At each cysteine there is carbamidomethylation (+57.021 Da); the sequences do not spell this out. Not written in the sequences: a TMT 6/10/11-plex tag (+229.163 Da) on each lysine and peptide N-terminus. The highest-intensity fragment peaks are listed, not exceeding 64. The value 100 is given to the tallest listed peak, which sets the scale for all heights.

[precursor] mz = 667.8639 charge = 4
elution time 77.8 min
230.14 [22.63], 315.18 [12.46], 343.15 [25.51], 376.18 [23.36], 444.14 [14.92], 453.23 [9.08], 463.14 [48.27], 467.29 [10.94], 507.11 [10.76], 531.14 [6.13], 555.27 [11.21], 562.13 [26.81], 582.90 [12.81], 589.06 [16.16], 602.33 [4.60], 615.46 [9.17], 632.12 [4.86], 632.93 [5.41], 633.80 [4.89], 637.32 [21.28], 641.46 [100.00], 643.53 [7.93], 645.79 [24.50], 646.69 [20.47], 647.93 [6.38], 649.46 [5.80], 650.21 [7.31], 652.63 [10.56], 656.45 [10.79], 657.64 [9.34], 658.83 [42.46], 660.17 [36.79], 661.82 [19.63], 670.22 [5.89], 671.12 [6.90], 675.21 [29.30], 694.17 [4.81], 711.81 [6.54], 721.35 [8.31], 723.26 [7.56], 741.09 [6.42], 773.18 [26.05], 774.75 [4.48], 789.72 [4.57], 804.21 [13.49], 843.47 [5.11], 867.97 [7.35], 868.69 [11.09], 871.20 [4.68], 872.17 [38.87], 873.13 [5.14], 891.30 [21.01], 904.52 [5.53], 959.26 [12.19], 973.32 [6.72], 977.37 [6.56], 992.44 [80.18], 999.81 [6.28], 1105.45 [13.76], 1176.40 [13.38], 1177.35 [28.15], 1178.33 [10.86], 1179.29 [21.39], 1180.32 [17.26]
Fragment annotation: 376.18 y(1) | 904.52 y(5) | 868.69 y(13)^2 | 649.46 y(15)^3 | 467.29 b(6)^2 | 589.06 b(14)^3 | 656.45 y(9)-H2O^2 | 453.23 b(2)-H2O or y(5)^2
Leading candidate: QLDHPLPTAHPQVTYAYMK (confidence 90%)
Modifications: only the fixed ones; Theoretical neutral mass: 2667.4249 Da; Intensity explained: 9%; Bonds covered: 4 of 18; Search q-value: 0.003; Neutral mass: 2667.426 Da

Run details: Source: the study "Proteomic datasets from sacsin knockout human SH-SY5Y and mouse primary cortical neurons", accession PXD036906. Sample origin: Mus musculus. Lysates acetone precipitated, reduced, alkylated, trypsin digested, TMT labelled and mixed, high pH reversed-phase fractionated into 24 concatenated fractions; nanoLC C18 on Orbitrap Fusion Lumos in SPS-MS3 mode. The enzyme used for digestion was trypsin. Tandem mass spectra were obtained by CID. The fragment scans are low resolution (about ±0.5 m/z).